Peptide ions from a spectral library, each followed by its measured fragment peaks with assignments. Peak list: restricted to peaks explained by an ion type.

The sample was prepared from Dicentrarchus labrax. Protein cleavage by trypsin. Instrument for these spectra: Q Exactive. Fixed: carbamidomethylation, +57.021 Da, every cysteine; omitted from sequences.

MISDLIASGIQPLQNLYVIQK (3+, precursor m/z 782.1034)
183.15 27.7 = int(PL-CO) | 211.14 12.7 = int(PL) | 217.14 68.1 = a2 | 242.15 22.0 = int(IQ) |
245.13 24.7 = b2 | 257.16 13.9 = y2-H2O | 258.15 29.9 = y2-NH3 | 275.17 22.1 = y2 |
316.15 34.4 = int(ISD) | 329.18 11.3 = int(IASG) | 339.20 29.6 = int(IQP) | 388.26 31.4 = y3 |
391.20 13.1 = int(NLY) | 429.23 21.2 = int(ISDL) | 447.19 31.0 = b4 | 453.25 13.5 = int(PLQN) |
487.32 25.0 = y4 | 490.27 11.5 = int(NLYV) | 532.28 14.0 = a5 | 560.28 32.8 = b5 |
566.33 21.1 = int(PLQNL) | 608.36 15.7 = y10^2 | 650.39 35.1 = y5 | 673.36 18.9 = b6 |
729.39 15.7 = int(PLQNLY) | 763.47 14.6 = y6 | 870.44 13.7 = b9-H2O | 877.52 34.1 = y7 |
888.45 18.2 = b9 | 988.55 17.2 = y8-NH3 | 1005.57 32.2 = y8 | 1118.66 11.4 = y9 |
1215.71 100.0 = y10 | 1326.75 11.6 = y11-NH3
Reliability: 99%

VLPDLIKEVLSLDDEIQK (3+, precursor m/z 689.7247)
147.11 12.1 = y1 | 173.13 17.2 = int(LS-CO) | 185.09 12.4 = int(PD-CO) | 185.17 100.0 = a2 |
201.12 15.8 = int(LS) | 213.09 56.0 = int(PD) | 213.16 30.9 = b2 | 229.12 8.8 = int(DL) |
257.16 15.2 = y2-H2O | 258.14 29.6 = y2-NH3 | 275.17 22.2 = y2 | 326.17 81.2 = int(LPD) |
360.10 13.4 = int(DDE) | 388.26 15.5 = y3 | 439.26 28.4 = int(LPDL) | 470.30 11.1 = int(DLIK) |
473.19 9.4 = int(LDDE) | 517.30 18.7 = y4 | 567.35 8.5 = int(PDLIK) | 632.32 26.8 = y5 |
696.39 15.7 = int(PDLIKE) | 708.88 7.7 = y12^2 | 747.35 63.3 = y6 | 860.44 33.4 = y7 |
908.55 28.1 = b8 | 928.01 19.8 = y16^2 | 947.47 77.7 = y8 | 1060.55 32.3 = y9 |
1159.62 17.6 = y10 | 1288.66 20.6 = y11 | 1416.76 19.7 = y12
Reliability: 99%